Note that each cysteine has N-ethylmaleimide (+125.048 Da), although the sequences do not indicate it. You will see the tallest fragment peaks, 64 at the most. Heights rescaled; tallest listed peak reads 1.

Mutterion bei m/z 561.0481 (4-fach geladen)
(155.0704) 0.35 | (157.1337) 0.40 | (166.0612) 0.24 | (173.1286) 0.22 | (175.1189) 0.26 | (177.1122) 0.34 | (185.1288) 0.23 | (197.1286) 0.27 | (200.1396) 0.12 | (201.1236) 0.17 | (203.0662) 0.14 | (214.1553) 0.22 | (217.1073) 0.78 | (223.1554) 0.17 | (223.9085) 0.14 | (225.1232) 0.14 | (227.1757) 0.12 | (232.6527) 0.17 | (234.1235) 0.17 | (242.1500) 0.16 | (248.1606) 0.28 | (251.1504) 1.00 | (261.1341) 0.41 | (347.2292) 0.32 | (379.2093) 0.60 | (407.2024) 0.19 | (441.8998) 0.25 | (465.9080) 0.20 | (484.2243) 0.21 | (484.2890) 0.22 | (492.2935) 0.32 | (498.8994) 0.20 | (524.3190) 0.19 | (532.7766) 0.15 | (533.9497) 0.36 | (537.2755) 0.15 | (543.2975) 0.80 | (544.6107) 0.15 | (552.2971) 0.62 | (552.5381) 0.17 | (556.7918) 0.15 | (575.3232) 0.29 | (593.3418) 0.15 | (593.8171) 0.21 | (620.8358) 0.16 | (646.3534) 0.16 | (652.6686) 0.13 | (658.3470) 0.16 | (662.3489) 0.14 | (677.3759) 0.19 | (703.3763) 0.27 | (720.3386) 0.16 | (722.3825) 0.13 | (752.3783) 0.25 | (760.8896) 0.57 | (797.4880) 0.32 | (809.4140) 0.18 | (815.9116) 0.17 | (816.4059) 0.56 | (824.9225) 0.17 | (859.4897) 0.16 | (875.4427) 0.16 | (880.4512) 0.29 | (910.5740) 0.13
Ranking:
1. LHQLTQDNDEHLSLLHVTK 0.99
Elemental formula: C97H157N29O32 | Calculated mass: 2240.1549 Da | Explained intensity: 38% | Backbone bonds with an ion: 14 of 18 | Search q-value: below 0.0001 | Observed mass: 2240.163 Da | Stretches of unproven order: D9-E10, S13-L15, T18-K19
Fragment ions:
(155.0704) 0.35 n/a | (157.1337) 0.40 n/a | (166.0612) 0.24 n/a | (173.1286) 0.22 n/a | (175.1189) 0.26 n/a | (177.1122) 0.34 n/a | (185.1288) 0.23 n/a | (197.1286) 0.27 n/a | (200.1396) 0.12 n/a | (201.1236) 0.17 n/a | (203.0662) 0.14 n/a | (214.1553) 0.22 n/a | (217.1073) 0.78 n/a | (223.1554) 0.17 a2 | (223.9085) 0.14 n/a | (225.1232) 0.14 n/a | (227.1757) 0.12 n/a | (232.6527) 0.17 n/a | (234.1235) 0.17 n/a | (242.1500) 0.16 n/a | (248.1606) 0.28 y2 | (251.1504) 1.00 b2 | (261.1341) 0.41 n/a | (347.2292) 0.32 y3 | (379.2093) 0.60 b3 | (407.2024) 0.19 n/a | (441.8998) 0.25 n/a | (465.9080) 0.20 n/a | (484.2243) 0.21 n/a | (484.2890) 0.22 y4 | (492.2935) 0.32 b4 | (498.8994) 0.20 n/a | (524.3190) 0.19 y9(2+) | (532.7766) 0.15 y18(4+) | (533.9497) 0.36 n/a | (537.2755) 0.15 n/a | (543.2975) 0.80 n/a | (544.6107) 0.15 n/a | (552.2971) 0.62 n/a | (552.5381) 0.17 n/a | (556.7918) 0.15 precursor-NH3(4+) | (575.3232) 0.29 n/a | (593.3418) 0.15 b5 | (593.8171) 0.21 n/a | (620.8358) 0.16 n/a | (646.3534) 0.16 y11(2+) | (652.6686) 0.13 n/a | (658.3470) 0.16 n/a | (662.3489) 0.14 n/a | (677.3759) 0.19 n/a | (703.3763) 0.27 y12(2+) | (720.3386) 0.16 n/a | (722.3825) 0.13 n/a | (752.3783) 0.25 y13-NH3(2+) | (760.8896) 0.57 y13(2+) | (797.4880) 0.32 y7 | (809.4140) 0.18 n/a | (815.9116) 0.17 y14-H2O(2+) | (816.4059) 0.56 y14-NH3(2+) | (824.9225) 0.17 y14(2+) | (859.4897) 0.16 n/a | (875.4427) 0.16 y15(2+) | (880.4512) 0.29 n/a | (910.5740) 0.13 y8

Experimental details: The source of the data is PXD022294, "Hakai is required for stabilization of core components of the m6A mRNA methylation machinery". Material from Drosophila melanogaster was analysed. Cleavage enzyme: trypsin. Fragmentation was carried out by HCD, with Q Exactive Plus as the instrument.